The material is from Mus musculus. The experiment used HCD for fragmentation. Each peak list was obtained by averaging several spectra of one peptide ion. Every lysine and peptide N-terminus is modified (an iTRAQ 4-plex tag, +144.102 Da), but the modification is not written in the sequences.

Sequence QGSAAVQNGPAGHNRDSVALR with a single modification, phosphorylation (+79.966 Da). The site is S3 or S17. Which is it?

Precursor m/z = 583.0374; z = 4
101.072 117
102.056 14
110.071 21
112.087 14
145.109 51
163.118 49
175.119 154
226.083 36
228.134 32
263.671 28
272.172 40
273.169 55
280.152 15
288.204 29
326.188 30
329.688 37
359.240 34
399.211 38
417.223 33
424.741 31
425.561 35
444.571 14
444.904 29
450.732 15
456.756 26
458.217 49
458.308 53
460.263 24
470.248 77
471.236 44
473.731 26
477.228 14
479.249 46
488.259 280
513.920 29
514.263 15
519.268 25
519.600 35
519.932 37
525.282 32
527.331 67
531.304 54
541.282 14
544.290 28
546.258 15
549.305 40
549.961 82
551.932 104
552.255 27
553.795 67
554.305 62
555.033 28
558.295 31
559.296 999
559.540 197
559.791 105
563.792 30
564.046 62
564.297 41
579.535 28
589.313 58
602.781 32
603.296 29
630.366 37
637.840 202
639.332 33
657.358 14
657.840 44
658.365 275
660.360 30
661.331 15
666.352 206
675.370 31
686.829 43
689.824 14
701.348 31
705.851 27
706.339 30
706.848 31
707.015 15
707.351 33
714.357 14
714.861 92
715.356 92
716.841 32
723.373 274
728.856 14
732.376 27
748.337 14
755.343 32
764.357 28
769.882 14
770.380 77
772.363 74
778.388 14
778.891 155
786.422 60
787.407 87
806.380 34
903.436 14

The site is S17: QGSAAVQNGPAGHNRDS(ph)VALR. For b4+ at 488.259, b5+ at 559.296 and b6+ at 658.365, S17 gives a match and placement on S3 gives none.

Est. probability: 99%
Marked peaks:
ion	m/z
y1+	175.119
y2+	288.204
y3+	359.240
y4+	458.308
y10++	602.781
y12++	686.829
y12+++	458.217
y13+++	477.228
y14++	772.363
b1+	273.169
b3+	417.223
b4+	488.259
b5+	559.296
b6+	658.365
b7+	786.422
y5-H3PO4+	527.331
y8-H3PO4++	456.756
y9-H3PO4++	525.282
y10-H3PO4++	553.795
y11-H3PO4++	589.313
y12-H3PO4++	637.840
y13-H3PO4++	666.352
y13-H2O++	706.339
y14-H3PO4++	723.373
y15-H3PO4++	787.407
b3-H2O+	399.211
b4-H2O+	470.248
b4-NH3+	471.236
b5-H2O+	541.282
a4+	460.263
a5+	531.304
a6+	630.366
internal-VQ	228.134
imm Q	101.072
imm H	110.071
imm R-NH3	112.087
whole tag	145.109
y10-H3PO4++ M+1	554.305
y13-H2O++ M+1	706.848
y13-H2O++ M+2	707.351